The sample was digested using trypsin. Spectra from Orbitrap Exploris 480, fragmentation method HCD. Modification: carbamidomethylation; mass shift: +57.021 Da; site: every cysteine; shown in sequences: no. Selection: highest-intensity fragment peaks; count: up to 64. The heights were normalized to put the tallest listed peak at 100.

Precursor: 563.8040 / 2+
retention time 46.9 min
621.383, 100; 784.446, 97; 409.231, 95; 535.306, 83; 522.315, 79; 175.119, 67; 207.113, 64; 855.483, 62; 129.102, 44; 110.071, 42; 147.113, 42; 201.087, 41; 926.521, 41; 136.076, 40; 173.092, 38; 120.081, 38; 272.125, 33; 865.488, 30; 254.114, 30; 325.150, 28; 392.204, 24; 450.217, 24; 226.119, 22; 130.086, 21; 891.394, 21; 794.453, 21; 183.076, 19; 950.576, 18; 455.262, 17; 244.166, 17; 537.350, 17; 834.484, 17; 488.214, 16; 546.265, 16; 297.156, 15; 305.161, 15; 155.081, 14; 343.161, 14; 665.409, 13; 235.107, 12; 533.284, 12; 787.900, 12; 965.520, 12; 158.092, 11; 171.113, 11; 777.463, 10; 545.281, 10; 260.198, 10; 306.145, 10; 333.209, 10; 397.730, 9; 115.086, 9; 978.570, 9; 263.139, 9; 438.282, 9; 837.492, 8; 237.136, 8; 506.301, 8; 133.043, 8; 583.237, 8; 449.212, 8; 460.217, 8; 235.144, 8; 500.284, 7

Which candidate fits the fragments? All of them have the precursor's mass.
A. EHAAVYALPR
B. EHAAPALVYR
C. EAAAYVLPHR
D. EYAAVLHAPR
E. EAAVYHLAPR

Option C. Matching b and y ions: 1 for A, 2 for B, 10 for C, 2 for D and 5 for E.

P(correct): 99%
Marked peaks: y1 (175.119), y3 (409.231), y4 (522.315), y5 (621.383), y6 (784.446), y7 (855.483), y8 (926.521), b2 (201.087), b3 (272.125), b4 (343.161), y1-NH3 (158.092), y3-NH3 (392.204), b2-H2O (183.076), b3-H2O (254.114), b4-H2O (325.150), b5-H2O (488.214), a2 (173.092), internal-AY-CO (207.113), internal-AY (235.107), internal-YV-CO (235.144), internal-YV (263.139), internal-AAY (306.145), imm. H (110.071), imm. Y (136.076)